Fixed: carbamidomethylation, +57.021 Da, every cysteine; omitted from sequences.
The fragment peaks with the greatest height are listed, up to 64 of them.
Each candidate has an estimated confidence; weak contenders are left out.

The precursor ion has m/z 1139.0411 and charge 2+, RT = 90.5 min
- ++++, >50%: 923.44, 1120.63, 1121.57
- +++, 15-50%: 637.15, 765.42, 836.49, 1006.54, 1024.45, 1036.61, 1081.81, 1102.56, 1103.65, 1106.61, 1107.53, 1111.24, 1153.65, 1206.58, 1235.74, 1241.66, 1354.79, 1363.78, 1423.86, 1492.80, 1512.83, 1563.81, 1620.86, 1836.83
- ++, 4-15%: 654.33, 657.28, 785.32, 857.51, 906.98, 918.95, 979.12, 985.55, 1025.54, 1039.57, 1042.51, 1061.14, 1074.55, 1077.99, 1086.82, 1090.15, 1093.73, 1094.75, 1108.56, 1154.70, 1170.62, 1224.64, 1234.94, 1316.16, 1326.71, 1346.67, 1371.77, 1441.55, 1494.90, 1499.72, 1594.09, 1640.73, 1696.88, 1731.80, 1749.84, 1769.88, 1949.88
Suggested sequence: AQQLSEGAEQQALSAQEGFER (99%)
PTMs: none
Formula: C94H149N29O37
Share of listed intensity explained: 56%
Cleavages seen: 16 of 20
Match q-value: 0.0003
Protein match: Laminin subunit beta-3 (LAMB3, A0A8C0SZC7)
Organism: Canis lupus
Order not fixed by the main ion series: Q16-E17, G18-R21
Fragment ions:
765.42	y6
836.49	y7 +A
923.44	y8 +S
1036.61	y9 +L
1107.53	y10 +A
1235.74	y11 +Q
1363.78	y12 +Q
1492.80	y13 +E
1563.81	y14 +A
1620.86	y15 +G
1749.84	y16 +E
1836.83	y17 +S
918.95	y17++
1949.88	y18 +L
1039.57	y19++ +Q
1103.65	y20++ +Q
657.28	b6
1042.51	b10
1170.62	b11 +Q
1241.66	b12 +A
1354.79	b13 +L
1512.83	b15 +SA
1769.88	b17 +QE
1153.65	b11-NH3
1224.64	b12-NH3
1423.86	b14-H2O
1494.90	b15-H2O
1326.71	a13
1108.56	y10 isotope
1154.70	b11-NH3 isotope

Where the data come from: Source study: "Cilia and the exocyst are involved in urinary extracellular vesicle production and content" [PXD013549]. This sample is of Canis lupus familiaris origin. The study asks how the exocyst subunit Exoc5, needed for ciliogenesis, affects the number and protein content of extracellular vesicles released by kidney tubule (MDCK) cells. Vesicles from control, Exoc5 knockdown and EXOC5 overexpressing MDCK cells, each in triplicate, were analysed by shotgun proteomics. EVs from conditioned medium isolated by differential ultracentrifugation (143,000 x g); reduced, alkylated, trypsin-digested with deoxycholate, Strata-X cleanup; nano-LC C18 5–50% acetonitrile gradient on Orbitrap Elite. The sample: strain: MDCK; material: extracellular vesicles from conditioned medium; medium: MEM with 5% exosome-depleted FBS; extract: ultracentrifugation pellet, tryptic digest. Cleaved with trypsin. Instrument: LTQ Orbitrap Elite. The fragment scans are low resolution (about ±0.5 m/z).